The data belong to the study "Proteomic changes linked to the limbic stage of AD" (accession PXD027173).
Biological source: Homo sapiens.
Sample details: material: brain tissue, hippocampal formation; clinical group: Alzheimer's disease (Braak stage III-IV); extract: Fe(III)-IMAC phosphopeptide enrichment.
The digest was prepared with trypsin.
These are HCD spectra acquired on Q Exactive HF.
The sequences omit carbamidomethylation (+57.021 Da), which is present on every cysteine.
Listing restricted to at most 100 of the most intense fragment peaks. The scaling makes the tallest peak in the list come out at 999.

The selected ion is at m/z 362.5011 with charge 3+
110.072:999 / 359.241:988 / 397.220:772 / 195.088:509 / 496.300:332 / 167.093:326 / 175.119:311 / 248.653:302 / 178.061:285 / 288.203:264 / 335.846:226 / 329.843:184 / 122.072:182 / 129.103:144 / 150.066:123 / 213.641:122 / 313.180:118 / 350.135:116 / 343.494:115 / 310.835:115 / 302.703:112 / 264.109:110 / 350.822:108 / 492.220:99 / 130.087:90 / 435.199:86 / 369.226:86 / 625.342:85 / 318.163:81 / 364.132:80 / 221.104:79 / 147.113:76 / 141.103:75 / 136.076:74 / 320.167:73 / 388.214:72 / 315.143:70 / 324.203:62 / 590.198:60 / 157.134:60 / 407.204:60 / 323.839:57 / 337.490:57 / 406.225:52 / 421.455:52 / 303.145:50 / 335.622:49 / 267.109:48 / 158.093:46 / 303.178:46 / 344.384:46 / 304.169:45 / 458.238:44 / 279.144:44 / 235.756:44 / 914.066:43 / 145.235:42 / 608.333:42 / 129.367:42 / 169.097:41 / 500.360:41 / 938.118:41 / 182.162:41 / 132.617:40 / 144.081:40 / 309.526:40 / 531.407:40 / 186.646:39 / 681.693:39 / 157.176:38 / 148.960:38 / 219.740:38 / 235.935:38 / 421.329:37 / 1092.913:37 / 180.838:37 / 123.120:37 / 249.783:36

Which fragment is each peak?
110.072 (immonium H), 359.241 (y_3), 397.220 (y_7-H3PO4(2+)), 195.088 (b_2), 496.300 (y_4), 167.093 (a_2), 175.119 (y_1), 248.653 (y_4(2+)), 288.203 (y_2), 329.843 (precursor-H3PO4(3+)), 343.494 (y_8(3+)), 264.109 (b_3-H3PO4), 492.220 (b_5-H3PO4), 625.342 (y_5), 364.132 (b_6(2+)), 315.143 (b_6-H3PO4(2+)), 590.198 (b_5), 407.204 (b_8-H3PO4(2+)), 267.109 (int EH), 158.093 (y_1-NH3), 304.169 (y_5-H2O(2+))

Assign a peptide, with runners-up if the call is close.
GHS(ph)VEHALR
Estimated probability: 0.99